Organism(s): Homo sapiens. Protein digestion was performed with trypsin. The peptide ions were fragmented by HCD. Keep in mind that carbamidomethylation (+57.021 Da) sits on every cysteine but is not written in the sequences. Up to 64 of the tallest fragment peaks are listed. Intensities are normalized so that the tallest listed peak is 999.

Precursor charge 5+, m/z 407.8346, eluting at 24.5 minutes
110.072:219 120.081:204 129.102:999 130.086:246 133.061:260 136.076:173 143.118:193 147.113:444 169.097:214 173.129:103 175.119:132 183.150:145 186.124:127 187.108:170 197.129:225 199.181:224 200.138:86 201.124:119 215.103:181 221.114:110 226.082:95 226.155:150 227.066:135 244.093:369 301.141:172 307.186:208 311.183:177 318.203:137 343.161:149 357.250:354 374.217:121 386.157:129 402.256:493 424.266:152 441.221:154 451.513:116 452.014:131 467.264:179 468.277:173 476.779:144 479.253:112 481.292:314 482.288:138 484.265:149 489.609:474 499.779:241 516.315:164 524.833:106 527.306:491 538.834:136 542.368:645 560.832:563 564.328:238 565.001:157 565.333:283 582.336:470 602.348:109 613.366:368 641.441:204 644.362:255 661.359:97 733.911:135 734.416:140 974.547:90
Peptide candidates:
- VDQIIM(ox)AKPAGGPKPPSGKK (prob. 0.90)
Mods: oxidation on M6
Precursor error: +3.5 ppm
Cleavages seen: 9 of 19
Residues the ladder does not order: V1-D2, M6-K8, P9-A10, G11-K14, P16-K19
Fragment matches: y1-H2O = 129.10; y1-NH3 = 130.09; y1 = 147.11; a2 = 187.11; b2 = 215.10; y6(2+) = 307.19; b3 = 343.16; y12(3+) = 374.22; internal PPSGK = 467.26; y10(2+) = 476.78; y15(3+) = 489.61; y5 = 516.32; y16(3+) = 527.31; y12(2+) = 560.83; y17(3+) = 565.00; y17(3+)+i = 565.33; y6 = 613.37; y15(2+) = 733.91; y15(2+)+i = 734.42